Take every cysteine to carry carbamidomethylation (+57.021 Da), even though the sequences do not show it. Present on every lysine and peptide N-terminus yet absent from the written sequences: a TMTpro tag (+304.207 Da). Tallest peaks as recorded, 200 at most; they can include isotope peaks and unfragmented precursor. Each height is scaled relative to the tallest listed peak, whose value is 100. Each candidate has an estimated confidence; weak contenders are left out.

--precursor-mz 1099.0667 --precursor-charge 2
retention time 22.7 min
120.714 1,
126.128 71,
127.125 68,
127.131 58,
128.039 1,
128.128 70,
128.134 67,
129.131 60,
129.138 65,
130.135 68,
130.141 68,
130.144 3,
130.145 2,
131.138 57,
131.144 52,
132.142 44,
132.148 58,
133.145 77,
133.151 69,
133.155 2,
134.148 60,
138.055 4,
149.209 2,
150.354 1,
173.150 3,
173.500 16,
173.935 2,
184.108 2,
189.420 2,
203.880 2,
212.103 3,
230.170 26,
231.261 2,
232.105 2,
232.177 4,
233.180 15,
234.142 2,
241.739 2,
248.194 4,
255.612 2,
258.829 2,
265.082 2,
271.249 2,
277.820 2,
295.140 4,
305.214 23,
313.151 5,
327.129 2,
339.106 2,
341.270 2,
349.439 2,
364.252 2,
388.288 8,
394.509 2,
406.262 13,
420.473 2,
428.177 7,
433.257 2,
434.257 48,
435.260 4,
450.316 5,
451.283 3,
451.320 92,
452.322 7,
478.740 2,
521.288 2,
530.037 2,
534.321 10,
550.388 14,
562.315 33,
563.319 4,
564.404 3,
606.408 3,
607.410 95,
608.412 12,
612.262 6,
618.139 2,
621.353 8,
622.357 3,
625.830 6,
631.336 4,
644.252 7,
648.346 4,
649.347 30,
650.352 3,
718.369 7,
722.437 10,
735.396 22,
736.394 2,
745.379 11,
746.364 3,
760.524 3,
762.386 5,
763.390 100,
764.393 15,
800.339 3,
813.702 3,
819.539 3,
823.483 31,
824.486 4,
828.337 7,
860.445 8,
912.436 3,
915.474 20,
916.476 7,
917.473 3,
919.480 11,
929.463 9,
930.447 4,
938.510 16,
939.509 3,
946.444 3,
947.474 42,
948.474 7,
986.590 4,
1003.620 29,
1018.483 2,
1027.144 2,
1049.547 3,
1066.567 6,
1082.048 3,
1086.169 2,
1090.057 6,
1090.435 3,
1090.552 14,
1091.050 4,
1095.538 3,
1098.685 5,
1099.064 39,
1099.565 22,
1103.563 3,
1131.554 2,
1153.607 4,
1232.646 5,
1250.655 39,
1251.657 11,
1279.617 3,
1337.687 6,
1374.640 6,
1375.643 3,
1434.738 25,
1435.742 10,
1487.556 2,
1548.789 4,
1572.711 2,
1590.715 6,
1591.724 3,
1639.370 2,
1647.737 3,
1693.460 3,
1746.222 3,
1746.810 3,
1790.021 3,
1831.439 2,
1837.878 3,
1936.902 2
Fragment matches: [(451.32, "y1 +K"), (550.39, "y2 +V"), (607.41, "y3 +G"), (722.44, "y4 +D"), (823.48, "y5 +T"), (938.51, "y6 +D"), (1066.57, "y7 +Q"), (1153.61, "y8 +S"), (1250.66, "y9 +P"), (625.83, "y9^2"), (1337.69, "y10 +S"), (1434.74, "y11 +P"), (1548.79, "y12 +N"), (434.26, "b1 +E"), (562.32, "b2 +Q"), (649.35, "b3 +S"), (763.39, "b4 +N"), (860.45, "b5 +P"), (947.47, "b6 +S"), (1131.55, "b8 +PS"), (1374.64, "b10 +QD"), (1590.72, "b12 +TD"), (1647.74, "b13 +G"), (1746.81, "b14 +V"), (1049.55, "y7-NH3"), (1232.65, "y9-H2O"), (631.34, "b3-H2O"), (745.38, "b4-H2O"), (746.36, "b4-NH3"), (929.46, "b6-H2O"), (930.45, "b6-NH3"), (1572.71, "b12-H2O"), (406.26, "a1"), (534.32, "a2"), (621.35, "a3"), (735.40, "a4"), (919.48, "a6"), (1103.56, "a8"), (1090.06, "prec-H2O^2"), (1090.55, "prec-NH3^2"), (1099.06, "prec^2"), (184.11, "int NP-CO"), (212.10, "int NP"), (295.14, "int PSQ-H2O"), (313.15, "int PSQ"), (428.18, "int PSQD"), (612.26, "int PSPSQD"), (644.25, "int PSQDTD"), (305.21, "tag ion"), (126.13, "tag reporter"), (127.13, "tag reporter"), (127.13, "tag reporter"), (128.13, "tag reporter"), (128.13, "tag reporter"), (129.13, "tag reporter"), (129.14, "tag reporter"), (130.14, "tag reporter"), (130.14, "tag reporter"), (130.14, "tag reporter"), (130.15, "tag reporter"), (131.14, "tag reporter"), (131.14, "tag reporter"), (132.14, "tag reporter"), (132.15, "tag reporter"), (133.15, "tag reporter"), (133.15, "tag reporter"), (133.16, "tag reporter"), (134.15, "tag reporter"), (435.26, "b1+i"), (452.32, "y1+i"), (563.32, "b2+i"), (608.41, "y3+i"), (622.36, "a3+i"), (650.35, "b3+i"), (736.39, "a4+i"), (764.39, "b4+i"), (824.49, "y5+i"), (939.51, "y6+i"), (948.47, "b6+i"), (1091.05, "prec-NH3^2+i"), (1099.57, "prec^2+i"), (1251.66, "y9+i"), (1375.64, "b10+i"), (1435.74, "y11+i"), (1591.72, "b12+i")]
Best candidate: EQSNPSPSQDTDGVK
Confidence: 0.99
Mods: only the fixed ones | Elemental formula: C79[13C]14H151N21[15N]4O35 | Monoisotopic mass: 2196.1156 Da | Bond coverage: 14 of 14 | Protein match: Signal-induced proliferation-associated 1 like 3 (Sipa1l3, F1LYG2) | Taxon: Rattus norvegicus | Residues the ladder does not order: none

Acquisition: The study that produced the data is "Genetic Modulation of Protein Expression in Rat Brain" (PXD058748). Sampled organism(s): Rattus norvegicus. Conditions of this sample: material: whole brain. The digesting enzyme was trypsin. Peptides were fragmented with HCD and the spectra were recorded on Orbitrap Fusion.